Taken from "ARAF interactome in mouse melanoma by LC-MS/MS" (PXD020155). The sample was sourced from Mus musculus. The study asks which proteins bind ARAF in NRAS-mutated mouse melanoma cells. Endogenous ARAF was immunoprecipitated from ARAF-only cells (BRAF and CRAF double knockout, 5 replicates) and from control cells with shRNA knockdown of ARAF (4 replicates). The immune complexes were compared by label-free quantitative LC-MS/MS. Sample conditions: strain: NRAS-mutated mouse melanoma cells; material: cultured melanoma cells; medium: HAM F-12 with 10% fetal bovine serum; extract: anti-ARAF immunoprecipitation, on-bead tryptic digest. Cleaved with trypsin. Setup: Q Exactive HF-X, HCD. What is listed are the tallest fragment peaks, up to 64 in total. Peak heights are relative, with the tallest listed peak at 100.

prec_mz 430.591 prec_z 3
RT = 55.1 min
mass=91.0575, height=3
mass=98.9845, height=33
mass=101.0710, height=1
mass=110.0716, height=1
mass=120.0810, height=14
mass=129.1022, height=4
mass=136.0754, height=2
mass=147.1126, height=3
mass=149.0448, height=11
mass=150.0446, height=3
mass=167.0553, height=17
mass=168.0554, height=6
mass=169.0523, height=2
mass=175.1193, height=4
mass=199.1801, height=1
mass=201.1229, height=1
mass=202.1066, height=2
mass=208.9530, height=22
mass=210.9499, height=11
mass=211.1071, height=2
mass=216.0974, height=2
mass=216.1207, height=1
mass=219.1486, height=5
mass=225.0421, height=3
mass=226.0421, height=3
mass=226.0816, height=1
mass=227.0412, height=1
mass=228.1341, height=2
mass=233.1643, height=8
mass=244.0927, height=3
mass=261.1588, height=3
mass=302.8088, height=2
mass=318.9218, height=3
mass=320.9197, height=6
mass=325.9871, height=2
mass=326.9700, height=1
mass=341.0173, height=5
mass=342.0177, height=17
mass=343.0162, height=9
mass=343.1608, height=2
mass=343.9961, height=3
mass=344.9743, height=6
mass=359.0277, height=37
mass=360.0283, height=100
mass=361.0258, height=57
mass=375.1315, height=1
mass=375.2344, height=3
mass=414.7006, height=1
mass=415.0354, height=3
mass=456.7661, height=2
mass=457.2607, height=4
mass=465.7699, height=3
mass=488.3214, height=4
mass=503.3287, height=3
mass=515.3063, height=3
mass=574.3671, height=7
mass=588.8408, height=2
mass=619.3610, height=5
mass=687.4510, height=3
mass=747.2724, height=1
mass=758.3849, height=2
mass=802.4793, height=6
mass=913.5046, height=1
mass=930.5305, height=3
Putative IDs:
#1 LFVQDLATRVK - 0.90
Explained intensity: 15%; Bonds covered: 8 of 10; From protein: Kinesin-1 heavy chain (Kif5b, Q61768); Species: Mus musculus; Observed mass: 1288.751 Da; Order not shown by the fragments: T8-V10
Labelled peaks: 120.0810 is F immonium, 233.1643 is a2, 574.3671 is y5, 802.4793 is y7, 457.2607 is y8-17^2+, 129.1022 is y1-18, 515.3063 is y9^2+, 261.1588 is b2, 687.4510 is y6, 503.3287 is y4, 930.5305 is y8, 147.1126 is y1, 465.7699 is y8^2+, 588.8408 is y10^2+, 456.7661 is y8-18^2+, 101.0710 is Q immonium, 913.5046 is y8-17